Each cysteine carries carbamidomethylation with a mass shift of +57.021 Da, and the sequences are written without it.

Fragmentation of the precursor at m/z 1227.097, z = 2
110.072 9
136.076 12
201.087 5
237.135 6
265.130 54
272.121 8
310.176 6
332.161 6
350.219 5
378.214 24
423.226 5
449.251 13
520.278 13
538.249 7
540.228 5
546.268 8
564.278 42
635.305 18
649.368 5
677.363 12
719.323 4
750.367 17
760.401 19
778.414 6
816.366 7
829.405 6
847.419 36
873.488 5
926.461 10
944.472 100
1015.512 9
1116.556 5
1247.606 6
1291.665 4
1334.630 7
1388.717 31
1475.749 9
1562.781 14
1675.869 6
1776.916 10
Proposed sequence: VSYAEANSALLSMTAPPPLDDYK (probable, 90%)
Modified residues: none
Formula: C109H169N25O37S
Calculated mass: 2452.1832 Da
Matched intensity: 49%
Bond coverage: 9 of 22
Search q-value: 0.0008
Measured neutral mass: 2452.179 Da
Ion assignments:
mz,ion
136.076,imm. Y
201.087,int. AE
272.121,int. AEA
310.176,y2
332.161,b3-H2O
423.226,int. PPLD
520.278,int. PPPLD
538.249,int. PPLDD
540.228,y4
635.305,y5-H2O
750.367,y6
829.405,y7-H2O
847.419,y7
926.461,y8-H2O
944.472,y8
1015.512,y9
1116.556,y10
1247.606,y11
1334.630,y12

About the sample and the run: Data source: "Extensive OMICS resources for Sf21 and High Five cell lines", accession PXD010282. The study's record names Spodoptera frugiperda and Trichoplusia ni. Experimental condition: strain: Sf21; material: cells; extract: tryptic peptides, high pH reversed-phase prefractionated; method: MaxQuant Andromeda peak list, HCD FTMS. Proteins were digested with trypsin. Peaks come from MaxQuant's processed lists, in which most multiply charged fragments are given as 1+.